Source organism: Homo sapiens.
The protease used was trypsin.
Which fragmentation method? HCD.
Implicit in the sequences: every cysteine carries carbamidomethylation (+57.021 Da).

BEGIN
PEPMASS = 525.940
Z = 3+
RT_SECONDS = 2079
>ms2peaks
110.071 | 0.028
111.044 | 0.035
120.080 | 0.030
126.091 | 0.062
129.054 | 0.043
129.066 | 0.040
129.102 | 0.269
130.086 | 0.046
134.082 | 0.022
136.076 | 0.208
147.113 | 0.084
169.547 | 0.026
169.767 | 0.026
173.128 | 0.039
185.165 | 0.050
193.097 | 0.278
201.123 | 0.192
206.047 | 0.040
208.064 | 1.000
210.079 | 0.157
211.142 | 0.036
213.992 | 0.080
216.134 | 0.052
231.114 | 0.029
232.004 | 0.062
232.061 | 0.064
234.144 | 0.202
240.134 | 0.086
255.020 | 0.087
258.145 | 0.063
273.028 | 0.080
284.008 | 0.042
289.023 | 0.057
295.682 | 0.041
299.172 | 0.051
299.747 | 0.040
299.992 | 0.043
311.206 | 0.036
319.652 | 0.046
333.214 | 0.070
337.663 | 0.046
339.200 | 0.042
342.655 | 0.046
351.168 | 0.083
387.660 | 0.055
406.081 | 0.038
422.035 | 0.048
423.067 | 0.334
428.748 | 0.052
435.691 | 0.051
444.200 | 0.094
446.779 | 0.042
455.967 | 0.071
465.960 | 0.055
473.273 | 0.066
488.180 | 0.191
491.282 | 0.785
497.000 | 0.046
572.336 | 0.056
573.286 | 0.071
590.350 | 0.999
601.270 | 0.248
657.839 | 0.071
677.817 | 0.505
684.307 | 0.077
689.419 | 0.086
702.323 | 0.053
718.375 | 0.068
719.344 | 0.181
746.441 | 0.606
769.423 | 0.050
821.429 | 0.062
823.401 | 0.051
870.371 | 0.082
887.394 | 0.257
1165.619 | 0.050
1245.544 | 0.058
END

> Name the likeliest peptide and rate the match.
IPM[+15.9949]AGDTQGVVGTVSK 0.99

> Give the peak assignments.
129.066	AG internal
129.102	y1-H2O
130.086	y1-NH3
147.113	y1
173.128	TV-CO internal
201.123	TV internal
211.142	b2
216.134	y2-H2O
234.144	y2
240.134	VGT-H2O internal
258.145	VGT internal
295.682	y6²⁺
333.214	y3
428.748	y9-H2O²⁺
473.273	y5-H2O
488.180	PM[+15.9949]AGD internal
491.282	y5
572.336	y6-H2O
590.350	y6
601.270	b6
684.307	b7-H2O
689.419	y7
746.441	y8
870.371	b9-NH3
887.394	b9

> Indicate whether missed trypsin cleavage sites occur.
Count: 0.